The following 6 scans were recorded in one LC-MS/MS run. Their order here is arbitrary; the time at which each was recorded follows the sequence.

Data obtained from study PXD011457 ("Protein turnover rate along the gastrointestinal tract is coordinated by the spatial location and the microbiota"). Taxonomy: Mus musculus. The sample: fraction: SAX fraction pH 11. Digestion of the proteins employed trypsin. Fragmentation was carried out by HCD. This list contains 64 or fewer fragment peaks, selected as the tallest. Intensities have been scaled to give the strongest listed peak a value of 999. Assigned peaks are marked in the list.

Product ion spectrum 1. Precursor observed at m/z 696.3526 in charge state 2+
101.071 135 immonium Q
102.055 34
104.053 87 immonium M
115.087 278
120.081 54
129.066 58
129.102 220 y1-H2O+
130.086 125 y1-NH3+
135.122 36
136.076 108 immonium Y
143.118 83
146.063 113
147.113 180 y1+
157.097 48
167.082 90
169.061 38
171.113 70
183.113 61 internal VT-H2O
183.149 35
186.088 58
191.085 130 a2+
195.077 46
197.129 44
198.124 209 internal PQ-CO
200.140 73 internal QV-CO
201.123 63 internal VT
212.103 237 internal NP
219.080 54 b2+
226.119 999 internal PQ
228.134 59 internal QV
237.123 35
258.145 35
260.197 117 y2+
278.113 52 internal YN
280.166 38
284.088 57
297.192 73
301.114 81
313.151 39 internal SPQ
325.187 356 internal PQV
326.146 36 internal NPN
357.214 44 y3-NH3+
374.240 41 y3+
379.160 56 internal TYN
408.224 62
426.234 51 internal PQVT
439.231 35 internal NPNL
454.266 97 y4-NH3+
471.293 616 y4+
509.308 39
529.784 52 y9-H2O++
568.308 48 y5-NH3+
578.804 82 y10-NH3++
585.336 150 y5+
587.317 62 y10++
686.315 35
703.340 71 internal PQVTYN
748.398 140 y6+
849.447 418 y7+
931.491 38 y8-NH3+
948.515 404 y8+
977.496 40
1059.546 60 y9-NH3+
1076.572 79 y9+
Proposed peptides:
1. MSPQVTYNPNLK (0.99)
RT: 57.7 min

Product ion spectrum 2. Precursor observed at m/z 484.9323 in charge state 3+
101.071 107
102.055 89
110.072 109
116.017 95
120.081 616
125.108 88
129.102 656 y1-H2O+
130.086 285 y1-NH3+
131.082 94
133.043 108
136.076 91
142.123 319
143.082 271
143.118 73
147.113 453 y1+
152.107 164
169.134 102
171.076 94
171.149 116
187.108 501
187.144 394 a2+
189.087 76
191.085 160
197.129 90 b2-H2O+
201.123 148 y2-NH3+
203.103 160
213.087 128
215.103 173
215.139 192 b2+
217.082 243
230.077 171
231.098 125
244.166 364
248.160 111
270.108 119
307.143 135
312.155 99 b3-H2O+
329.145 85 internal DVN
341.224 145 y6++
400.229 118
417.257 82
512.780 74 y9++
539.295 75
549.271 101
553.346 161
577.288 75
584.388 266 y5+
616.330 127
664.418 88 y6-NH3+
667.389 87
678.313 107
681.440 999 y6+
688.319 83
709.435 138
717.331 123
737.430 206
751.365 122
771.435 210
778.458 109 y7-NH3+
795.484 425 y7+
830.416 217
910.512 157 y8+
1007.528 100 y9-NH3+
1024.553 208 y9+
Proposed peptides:
1. LTDVNDNPPRLAK (0.99)
RT: 38.5 min

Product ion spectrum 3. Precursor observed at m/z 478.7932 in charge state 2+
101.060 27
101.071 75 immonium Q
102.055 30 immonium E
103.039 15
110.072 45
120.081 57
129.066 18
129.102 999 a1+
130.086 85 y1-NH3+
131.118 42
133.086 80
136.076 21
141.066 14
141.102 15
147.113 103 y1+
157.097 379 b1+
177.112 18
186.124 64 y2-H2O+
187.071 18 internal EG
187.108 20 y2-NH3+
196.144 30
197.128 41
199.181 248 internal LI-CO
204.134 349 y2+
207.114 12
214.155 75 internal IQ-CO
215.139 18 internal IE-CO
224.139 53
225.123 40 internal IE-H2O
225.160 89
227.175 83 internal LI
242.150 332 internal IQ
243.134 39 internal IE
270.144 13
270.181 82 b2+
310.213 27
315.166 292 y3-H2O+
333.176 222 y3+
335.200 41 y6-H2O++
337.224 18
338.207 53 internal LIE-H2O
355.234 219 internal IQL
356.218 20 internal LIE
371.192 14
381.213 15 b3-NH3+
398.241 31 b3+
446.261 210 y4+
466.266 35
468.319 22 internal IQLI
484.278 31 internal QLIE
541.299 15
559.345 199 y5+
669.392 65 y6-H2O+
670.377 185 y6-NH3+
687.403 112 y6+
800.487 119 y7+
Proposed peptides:
1. [Carbamyl]-IIQLIEGK (0.90)
RT: 102.4 min

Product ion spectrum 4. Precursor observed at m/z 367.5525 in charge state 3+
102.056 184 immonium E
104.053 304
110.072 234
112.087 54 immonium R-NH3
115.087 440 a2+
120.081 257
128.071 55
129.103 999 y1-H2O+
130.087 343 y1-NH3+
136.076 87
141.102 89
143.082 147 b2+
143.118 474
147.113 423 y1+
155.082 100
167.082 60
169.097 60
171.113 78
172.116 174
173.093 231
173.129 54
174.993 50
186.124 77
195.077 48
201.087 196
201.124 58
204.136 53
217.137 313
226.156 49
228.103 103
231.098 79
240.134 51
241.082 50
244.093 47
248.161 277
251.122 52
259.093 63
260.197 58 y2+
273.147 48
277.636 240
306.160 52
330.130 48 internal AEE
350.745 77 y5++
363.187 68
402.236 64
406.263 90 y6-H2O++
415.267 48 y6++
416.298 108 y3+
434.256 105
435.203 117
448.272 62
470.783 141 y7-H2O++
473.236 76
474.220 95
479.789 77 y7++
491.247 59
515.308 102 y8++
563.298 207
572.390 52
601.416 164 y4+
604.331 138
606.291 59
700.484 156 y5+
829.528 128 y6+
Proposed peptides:
1. AAEEVK[Carbamidomethyl]RLK (0.90)
RT: 7.8 min

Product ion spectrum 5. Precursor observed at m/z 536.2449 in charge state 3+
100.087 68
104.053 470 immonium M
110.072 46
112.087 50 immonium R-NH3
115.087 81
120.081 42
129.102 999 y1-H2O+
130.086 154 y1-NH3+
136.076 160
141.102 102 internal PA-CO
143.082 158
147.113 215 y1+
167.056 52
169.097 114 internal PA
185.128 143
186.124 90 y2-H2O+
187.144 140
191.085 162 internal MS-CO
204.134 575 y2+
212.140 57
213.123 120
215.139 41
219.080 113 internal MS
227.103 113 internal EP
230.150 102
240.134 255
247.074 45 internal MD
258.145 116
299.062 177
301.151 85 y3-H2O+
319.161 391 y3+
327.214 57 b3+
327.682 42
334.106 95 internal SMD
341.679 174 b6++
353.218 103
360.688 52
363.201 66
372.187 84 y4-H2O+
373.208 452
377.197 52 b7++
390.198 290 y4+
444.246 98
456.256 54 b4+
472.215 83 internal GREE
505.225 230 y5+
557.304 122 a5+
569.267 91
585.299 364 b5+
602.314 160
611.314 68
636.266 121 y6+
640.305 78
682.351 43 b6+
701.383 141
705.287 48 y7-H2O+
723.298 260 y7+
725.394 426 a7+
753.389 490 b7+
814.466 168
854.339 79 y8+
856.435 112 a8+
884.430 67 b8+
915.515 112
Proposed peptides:
1. LGREEPAMSMDAN[Deamidated]GK (0.99)
RT: 37.9 min

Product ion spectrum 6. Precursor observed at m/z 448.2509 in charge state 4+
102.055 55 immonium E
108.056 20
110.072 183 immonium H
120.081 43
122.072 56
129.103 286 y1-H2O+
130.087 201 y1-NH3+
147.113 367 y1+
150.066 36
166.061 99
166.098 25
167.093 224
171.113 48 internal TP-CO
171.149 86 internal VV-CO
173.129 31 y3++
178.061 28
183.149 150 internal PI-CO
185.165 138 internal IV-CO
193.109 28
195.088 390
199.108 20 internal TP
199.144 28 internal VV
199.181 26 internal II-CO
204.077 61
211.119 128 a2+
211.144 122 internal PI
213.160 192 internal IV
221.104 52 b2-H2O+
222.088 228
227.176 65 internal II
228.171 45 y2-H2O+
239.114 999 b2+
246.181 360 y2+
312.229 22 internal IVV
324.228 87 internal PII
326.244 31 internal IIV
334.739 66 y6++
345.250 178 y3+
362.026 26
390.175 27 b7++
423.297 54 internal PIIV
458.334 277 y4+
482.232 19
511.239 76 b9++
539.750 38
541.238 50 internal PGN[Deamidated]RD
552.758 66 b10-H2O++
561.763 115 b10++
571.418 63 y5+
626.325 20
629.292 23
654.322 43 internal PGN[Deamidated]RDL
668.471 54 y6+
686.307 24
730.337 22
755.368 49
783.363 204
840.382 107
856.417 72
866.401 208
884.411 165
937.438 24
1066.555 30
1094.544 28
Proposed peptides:
1. THPGN[Deamidated]RDLETPIIVVK (0.90)
RT: 65.2 min